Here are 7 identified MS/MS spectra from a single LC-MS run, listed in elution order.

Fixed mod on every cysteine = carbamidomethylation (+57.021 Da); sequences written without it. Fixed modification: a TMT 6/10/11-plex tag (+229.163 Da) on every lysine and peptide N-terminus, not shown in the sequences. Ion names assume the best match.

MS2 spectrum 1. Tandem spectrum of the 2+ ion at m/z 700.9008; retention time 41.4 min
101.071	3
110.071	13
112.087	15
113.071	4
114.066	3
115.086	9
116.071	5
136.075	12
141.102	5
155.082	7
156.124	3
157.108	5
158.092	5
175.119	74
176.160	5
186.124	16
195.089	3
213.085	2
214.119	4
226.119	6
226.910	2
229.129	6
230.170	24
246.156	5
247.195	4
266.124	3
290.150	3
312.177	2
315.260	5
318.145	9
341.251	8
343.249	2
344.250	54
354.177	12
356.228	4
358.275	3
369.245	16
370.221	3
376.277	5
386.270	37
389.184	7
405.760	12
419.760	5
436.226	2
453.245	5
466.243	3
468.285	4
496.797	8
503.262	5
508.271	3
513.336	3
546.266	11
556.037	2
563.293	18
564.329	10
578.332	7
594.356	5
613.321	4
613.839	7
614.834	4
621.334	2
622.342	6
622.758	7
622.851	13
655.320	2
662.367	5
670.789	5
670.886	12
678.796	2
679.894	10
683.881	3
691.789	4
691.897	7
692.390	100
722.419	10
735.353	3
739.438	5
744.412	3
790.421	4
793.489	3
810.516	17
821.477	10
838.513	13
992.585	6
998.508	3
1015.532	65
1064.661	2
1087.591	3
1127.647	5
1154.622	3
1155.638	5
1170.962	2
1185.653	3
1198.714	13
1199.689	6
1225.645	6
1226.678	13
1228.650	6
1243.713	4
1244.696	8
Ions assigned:
  175.119 y1 +R
  246.156 y2 +A
  466.243 y4 +GY
  563.293 y5 +P
  662.367 y6 +V
  790.421 y7 +Q
  1015.532 y9 +PQ
  508.271 y9^2+
  386.270 b1 +R
  739.438 b4 +PQQ
  838.513 b5 +V
  419.760 b5^2+
  468.285 b6^2+ +P
  992.585 b7 +G
  496.797 b7^2+
  1155.638 b8 +Y
  578.332 b8^2+
  1226.678 b9 +A
  613.839 b9^2+
  157.108 y1-H2O
  158.092 y1-NH3
  229.129 y2-NH3
  546.266 y5-NH3
  998.508 y9-NH3
  594.356 b3-NH3
  722.419 b4-NH3
  821.477 b5-NH3
  358.275 a1
  810.516 a5
  1127.647 a8
  691.897 p-H2O^2+
  692.390 p-NH3^2+
  155.082 PG internal
  226.119 PQ internal
  318.145 PGY internal
  354.177 PQQ internal
  389.184 PGYA internal
  453.245 PQQV internal
  101.071 Q immonium
  112.087 R-NH3 immonium
  136.075 Y immonium
  230.170 cleaved tag
Top hit: RPQQVPGYAR (secure)
Bonds covered: 8 of 9

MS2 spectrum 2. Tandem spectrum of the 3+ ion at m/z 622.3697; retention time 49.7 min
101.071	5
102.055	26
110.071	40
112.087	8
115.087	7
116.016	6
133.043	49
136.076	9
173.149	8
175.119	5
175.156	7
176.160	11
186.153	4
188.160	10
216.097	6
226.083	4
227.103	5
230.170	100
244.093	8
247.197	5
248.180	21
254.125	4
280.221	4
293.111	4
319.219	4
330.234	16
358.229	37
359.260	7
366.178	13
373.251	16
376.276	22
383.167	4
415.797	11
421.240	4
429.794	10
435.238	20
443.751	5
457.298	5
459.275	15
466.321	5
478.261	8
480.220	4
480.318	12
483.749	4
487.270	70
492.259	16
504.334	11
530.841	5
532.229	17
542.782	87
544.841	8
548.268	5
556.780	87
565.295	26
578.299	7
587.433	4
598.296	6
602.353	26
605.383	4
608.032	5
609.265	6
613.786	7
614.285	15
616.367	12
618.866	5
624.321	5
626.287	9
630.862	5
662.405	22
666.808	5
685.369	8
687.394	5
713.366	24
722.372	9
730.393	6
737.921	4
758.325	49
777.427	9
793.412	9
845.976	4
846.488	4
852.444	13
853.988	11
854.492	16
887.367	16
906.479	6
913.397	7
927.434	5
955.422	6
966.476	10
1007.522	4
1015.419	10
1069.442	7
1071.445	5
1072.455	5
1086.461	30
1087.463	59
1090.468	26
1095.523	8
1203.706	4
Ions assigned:
  376.276 y1 +K
  504.334 y2 +Q
  605.383 y3 +T
  662.405 y4 +G
  777.427 y5 +D
  906.479 y6 +E
  1007.522 y7 +T
  587.433 b1 +K
  373.251 b3^2+ +GT
  429.794 b4^2+ +L
  480.318 b5^2+ +T
  544.841 b6^2+ +E
  1203.706 b7 +D
  602.353 b7^2+
  630.862 b8^2+ +G
  616.367 p-H2O^3+
  101.071 Q immonium
  102.055 E immonium
  230.170 cleaved tag
Top hit: KGTLTEDGTQK (probable)
Bonds covered: 9 of 10

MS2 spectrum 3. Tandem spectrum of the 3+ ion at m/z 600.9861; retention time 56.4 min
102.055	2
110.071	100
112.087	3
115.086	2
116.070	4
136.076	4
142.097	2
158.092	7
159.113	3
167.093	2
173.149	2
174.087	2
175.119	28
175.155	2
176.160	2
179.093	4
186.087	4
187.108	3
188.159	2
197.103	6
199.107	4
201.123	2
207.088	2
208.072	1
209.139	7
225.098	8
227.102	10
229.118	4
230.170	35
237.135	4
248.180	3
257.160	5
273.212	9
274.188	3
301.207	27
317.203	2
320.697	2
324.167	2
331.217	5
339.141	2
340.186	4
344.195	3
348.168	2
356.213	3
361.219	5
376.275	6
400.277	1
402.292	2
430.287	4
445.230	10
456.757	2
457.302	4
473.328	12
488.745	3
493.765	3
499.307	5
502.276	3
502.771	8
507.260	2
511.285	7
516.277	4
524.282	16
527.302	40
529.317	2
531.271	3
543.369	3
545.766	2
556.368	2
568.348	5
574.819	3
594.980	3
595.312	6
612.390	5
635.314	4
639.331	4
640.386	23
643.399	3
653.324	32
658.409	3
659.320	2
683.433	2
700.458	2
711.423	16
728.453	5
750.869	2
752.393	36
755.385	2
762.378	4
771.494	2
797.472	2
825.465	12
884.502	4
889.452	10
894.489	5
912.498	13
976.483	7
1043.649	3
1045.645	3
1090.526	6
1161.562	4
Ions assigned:
  175.119 y1 +R
  274.188 y2 +V
  361.219 y3 +S
  524.282 y4 +Y
  653.324 y5 +E
  752.393 y6 +V
  889.452 y7 +H
  445.230 y7^2+
  976.483 y8 +S
  488.745 y8^2+
  1090.526 y9 +N
  545.766 y9^2+
  1161.562 y10 +A
  750.869 y13^2+ +PEI
  301.207 b1 +A
  527.302 b3 +PE
  640.386 b4 +I
  711.423 b5 +A
  825.465 b6 +N
  912.498 b7 +S
  574.819 b9^2+ +HV
  639.331 b10^2+ +E
  158.092 y1-NH3
  257.160 y2-NH3
  344.195 y3-NH3
  507.260 y4-NH3
  635.314 y5-H2O
  894.489 b7-H2O
  516.277 b8-H2O^2+
  755.385 b12-H2O^2+
  273.212 a1
  499.307 a3
  612.390 a4
  797.472 a6
  884.502 a7
  594.980 p-H2O^3+
  595.312 p-NH3^3+
  159.113 SV-CO internal
  186.087 AN internal
  187.108 SV internal
  197.103 SH-CO internal
  199.107 PE-CO internal
  201.123 VE-CO internal
  207.088 SH-H2O internal
  209.139 HV-CO internal
  225.098 SH internal
  227.102 PE internal
  229.118 VE internal
  237.135 HV internal
  324.167 SHV internal
  339.141 NSH internal
  340.186 PEI internal
  102.055 E immonium
  110.071 H immonium
  112.087 R-NH3 immonium
  136.076 Y immonium
  230.170 cleaved tag
Top hit: APEIANSHVEYSVR (secure)
Bonds covered: 12 of 13

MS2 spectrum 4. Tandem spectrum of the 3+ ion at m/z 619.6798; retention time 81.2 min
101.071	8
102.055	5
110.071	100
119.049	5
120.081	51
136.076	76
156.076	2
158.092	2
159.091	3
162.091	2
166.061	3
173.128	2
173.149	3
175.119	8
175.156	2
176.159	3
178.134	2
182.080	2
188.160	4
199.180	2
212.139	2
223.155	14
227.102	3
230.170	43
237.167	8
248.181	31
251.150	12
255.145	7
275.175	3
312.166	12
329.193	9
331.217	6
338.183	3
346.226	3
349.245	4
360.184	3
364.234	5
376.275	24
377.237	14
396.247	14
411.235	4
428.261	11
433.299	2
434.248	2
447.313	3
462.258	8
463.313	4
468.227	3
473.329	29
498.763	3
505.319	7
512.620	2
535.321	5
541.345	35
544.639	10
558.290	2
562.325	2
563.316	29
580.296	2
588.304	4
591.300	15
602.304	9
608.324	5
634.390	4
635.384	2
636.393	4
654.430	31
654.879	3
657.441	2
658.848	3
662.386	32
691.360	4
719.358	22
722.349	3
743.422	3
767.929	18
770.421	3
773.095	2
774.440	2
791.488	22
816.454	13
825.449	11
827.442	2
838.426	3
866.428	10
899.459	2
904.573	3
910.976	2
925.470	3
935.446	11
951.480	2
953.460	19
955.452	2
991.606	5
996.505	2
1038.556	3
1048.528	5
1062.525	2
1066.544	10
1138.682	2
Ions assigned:
  175.119 y1 +R
  329.193 y3 +GP
  428.261 y4 +V
  541.345 y5 +I
  654.430 y6 +I
  791.488 y7 +H
  396.247 y7^2+
  904.573 y8 +I
  991.606 y9 +S
  1138.682 y10 +F
  331.217 b1 +T
  462.258 b2 +M
  591.300 b3 +E
  719.358 b4 +Q
  866.428 b5 +F
  953.460 b6 +S
  1066.544 b7 +I
  602.304 b8^2+ +H
  658.848 b9^2+ +I
  158.092 y1-NH3
  255.145 y2-NH3
  312.166 y3-NH3
  411.235 y4-NH3
  935.446 b6-H2O
  1048.528 b7-H2O
  691.360 a4
  925.470 a6
  223.155 IH-CO internal
  251.150 IH internal
  338.183 SIH internal
  364.234 IHI internal
  101.071 Q immonium
  102.055 E immonium
  110.071 H immonium
  120.081 F immonium
  230.170 cleaved tag
Top hit: TMEQFSIHIIVGPR (secure)
Bonds covered: 12 of 13

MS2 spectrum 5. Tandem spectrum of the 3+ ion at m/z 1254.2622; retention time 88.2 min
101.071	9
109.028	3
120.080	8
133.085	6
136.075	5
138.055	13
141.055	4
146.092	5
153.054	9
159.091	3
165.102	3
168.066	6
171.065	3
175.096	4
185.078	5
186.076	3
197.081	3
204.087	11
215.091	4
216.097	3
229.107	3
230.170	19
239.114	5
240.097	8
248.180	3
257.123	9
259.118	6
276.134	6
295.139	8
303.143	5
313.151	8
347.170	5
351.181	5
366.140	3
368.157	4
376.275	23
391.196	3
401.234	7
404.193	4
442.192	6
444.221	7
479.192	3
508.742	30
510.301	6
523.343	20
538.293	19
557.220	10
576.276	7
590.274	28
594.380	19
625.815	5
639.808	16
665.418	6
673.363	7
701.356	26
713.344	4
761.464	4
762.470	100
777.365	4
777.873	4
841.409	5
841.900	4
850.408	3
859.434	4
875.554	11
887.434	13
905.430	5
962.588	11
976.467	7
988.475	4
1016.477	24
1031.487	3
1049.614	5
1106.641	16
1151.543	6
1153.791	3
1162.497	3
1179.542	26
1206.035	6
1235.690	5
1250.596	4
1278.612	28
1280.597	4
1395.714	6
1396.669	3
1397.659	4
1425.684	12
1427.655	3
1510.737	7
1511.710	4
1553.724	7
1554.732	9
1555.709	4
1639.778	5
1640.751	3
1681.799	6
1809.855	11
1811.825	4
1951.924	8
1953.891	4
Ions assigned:
  376.275 y1 +K
  523.343 y2 +F
  594.380 y3 +A
  665.418 y4 +A
  762.470 y5 +P
  875.554 y6 +L
  962.588 y7 +S
  1049.614 y8 +S
  1106.641 y9 +G
  1235.690 y10 +E
  1395.714 y11 +C
  1510.737 y12 +D
  1639.778 y13 +E
  1951.924 y16 +PSQ
  976.467 y16^2+
  401.234 b2 +GN
  538.293 b3 +H
  701.356 b4 +Y
  351.181 b4^2+
  887.434 b5 +W
  444.221 b5^2+
  1016.477 b6 +E
  508.742 b6^2+
  1179.542 b7 +Y
  590.274 b7^2+
  1278.612 b8 +V
  639.808 b8^2+
  1425.684 b9 +F
  713.344 b9^2+
  1553.724 b10 +Q
  777.365 b10^2+
  1681.799 b11 +Q
  841.409 b11^2+
  1809.855 b12 +Q
  905.430 b12^2+
  1031.487 y17-H2O^2+
  988.475 b14-H2O^2+
  510.301 a3
  673.363 a4
  1151.543 a7
  216.097 SQ internal
  257.123 QQ internal
  276.134 FQ internal
  295.139 QPS-H2O internal
  313.151 QPS internal
  404.193 FQQ internal
  442.192 PSQE internal
  479.192 YWE internal
  557.220 PSQED internal
  101.071 Q immonium
  120.080 F immonium
  136.075 Y immonium
  159.091 W immonium
  230.170 cleaved tag
  777.873 b10^2+ iso1
  1554.732 b10 iso1
Top hit: GNHYWEYVFQQQPSQEDCEGSSLPAAFK (secure)
Bonds covered: 24 of 27

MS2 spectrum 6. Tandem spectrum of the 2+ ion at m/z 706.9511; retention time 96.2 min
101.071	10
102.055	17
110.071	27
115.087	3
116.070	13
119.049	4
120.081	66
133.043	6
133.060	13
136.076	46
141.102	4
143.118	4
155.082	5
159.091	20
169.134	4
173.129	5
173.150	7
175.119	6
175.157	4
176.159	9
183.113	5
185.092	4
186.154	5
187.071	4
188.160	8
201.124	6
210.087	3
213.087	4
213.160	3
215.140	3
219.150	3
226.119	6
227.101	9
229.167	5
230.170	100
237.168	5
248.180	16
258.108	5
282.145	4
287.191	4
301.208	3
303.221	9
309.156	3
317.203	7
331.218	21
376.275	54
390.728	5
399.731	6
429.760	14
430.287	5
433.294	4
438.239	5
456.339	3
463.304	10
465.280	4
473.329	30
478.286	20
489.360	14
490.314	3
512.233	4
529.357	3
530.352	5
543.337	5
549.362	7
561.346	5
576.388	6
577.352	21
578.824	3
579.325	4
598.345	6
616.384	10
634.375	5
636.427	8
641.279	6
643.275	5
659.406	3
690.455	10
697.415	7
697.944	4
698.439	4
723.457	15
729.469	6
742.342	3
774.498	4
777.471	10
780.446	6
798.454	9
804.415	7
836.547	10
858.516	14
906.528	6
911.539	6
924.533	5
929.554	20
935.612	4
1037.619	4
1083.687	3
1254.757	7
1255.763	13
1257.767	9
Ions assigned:
  376.275 y1 +K
  489.360 y2 +I
  636.427 y3 +F
  723.457 y4 +S
  836.547 y5 +L
  935.612 y6 +V
  331.218 b1 +T
  478.286 b2 +F
  577.352 b3 +V
  777.471 b5 +LS
  924.533 b6 +F
  1037.619 b7 +I
  906.528 b6-H2O
  303.221 a1
  549.362 a3
  697.944 p-H2O^2+
  698.439 p-NH3^2+
  120.081 F immonium
  230.170 cleaved tag
Top hit: TFVLSFIK (secure)
Bonds covered: 7 of 7

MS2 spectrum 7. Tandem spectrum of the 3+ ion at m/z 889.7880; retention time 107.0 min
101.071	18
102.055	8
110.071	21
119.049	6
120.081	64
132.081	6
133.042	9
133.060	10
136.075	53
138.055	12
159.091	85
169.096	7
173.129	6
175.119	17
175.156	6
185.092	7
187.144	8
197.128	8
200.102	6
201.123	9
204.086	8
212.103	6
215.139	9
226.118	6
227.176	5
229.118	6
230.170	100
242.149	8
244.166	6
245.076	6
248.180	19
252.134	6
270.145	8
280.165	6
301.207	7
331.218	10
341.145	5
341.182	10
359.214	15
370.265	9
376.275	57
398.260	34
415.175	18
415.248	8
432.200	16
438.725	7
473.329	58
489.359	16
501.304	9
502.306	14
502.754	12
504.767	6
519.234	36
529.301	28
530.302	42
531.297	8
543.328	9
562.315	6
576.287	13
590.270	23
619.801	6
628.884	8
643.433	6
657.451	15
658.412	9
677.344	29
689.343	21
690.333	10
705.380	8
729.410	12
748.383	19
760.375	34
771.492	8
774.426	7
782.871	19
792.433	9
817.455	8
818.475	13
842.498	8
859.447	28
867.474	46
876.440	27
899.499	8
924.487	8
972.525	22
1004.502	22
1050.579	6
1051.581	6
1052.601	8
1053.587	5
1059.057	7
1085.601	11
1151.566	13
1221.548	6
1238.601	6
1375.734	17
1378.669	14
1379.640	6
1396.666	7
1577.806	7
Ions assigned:
  175.119 y1 +R
  432.200 y3 +PC
  519.234 y4 +S
  590.270 y5 +A
  689.343 y6 +V
  760.375 y7 +A
  859.447 y8 +V
  972.525 y9 +L
  1085.601 y10 +L
  301.207 b1 +A
  415.248 b2 +N
  562.315 b3 +F
  677.344 b4 +D
  748.383 b5 +A
  876.440 b6 +Q
  1004.502 b7 +Q
  1151.566 b8 +F
  1238.601 b9 +S
  1396.666 b11 +GT
  415.175 y3-NH3
  1378.669 b11-H2O
  1379.640 b11-NH3
  242.149 AVA internal
  101.071 Q immonium
  120.081 F immonium
  133.042 C(cam) immonium
  159.091 W immonium
  230.170 cleaved tag
Top hit: ANFDAQQFSGTWLLVAVASPCR (secure)
Bonds covered: 19 of 21

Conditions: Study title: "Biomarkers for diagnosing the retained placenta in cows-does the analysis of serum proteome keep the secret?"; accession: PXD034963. Sample: Bos taurus. The study asked whether the serum proteome of dairy cows reveals biomarkers of retained placenta. Serum collected 12-24 h after calving from 9 cows with retained placenta and 6 with physiologic puerperium was compared by TMT-labelled LC-MS/MS, with each run holding five samples plus a pooled internal standard. Sample conditions: material: serum; time: 12-24 h after calving; mixed groups: retained placenta and physiologic puerperium samples plus pooled internal standard. Peptides were produced with trypsin as the protease. The peptides were measured on Q Exactive.